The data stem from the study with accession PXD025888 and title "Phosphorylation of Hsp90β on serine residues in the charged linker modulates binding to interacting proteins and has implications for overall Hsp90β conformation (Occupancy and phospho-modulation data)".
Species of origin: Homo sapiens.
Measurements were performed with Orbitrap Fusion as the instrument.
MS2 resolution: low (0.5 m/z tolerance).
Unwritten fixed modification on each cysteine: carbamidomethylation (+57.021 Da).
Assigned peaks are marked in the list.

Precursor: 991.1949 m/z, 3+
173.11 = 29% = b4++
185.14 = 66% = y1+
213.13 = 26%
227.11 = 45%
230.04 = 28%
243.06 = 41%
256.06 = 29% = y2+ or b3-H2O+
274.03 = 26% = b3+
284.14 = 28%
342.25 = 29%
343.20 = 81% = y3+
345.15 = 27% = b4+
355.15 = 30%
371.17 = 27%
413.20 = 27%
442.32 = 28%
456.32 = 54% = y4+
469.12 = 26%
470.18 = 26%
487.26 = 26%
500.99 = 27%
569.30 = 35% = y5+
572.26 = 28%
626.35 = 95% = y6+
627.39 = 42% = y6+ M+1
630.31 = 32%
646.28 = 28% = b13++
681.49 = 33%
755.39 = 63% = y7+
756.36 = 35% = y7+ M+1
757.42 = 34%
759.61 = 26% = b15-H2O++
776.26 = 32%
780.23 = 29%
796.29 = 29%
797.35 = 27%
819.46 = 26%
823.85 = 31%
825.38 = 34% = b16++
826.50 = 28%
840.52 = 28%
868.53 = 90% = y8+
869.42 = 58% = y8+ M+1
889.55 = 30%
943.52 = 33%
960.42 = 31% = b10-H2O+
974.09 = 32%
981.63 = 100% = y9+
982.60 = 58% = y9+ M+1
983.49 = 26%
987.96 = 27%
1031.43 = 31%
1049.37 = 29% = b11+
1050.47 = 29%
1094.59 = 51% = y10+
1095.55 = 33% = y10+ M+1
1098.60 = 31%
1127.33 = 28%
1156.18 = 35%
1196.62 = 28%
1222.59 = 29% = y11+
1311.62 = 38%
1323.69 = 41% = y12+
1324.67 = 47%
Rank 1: MAAAFNTTVAALEDELTQLILEGLISAR(+10.01), 0.99
Modifications: a heavy SILAC label on R28; Chemical formula: C124[13C]6H217N29[15N]4O43S; Monoisotopic mass: 2970.5611 Da; Error: +0.6 ppm; Bonds covered: 15 of 27; Taxon: Homo sapiens; Order not shown by the fragments: M1-A3, F5-A11, L12-E13, D14-L16, S26-A27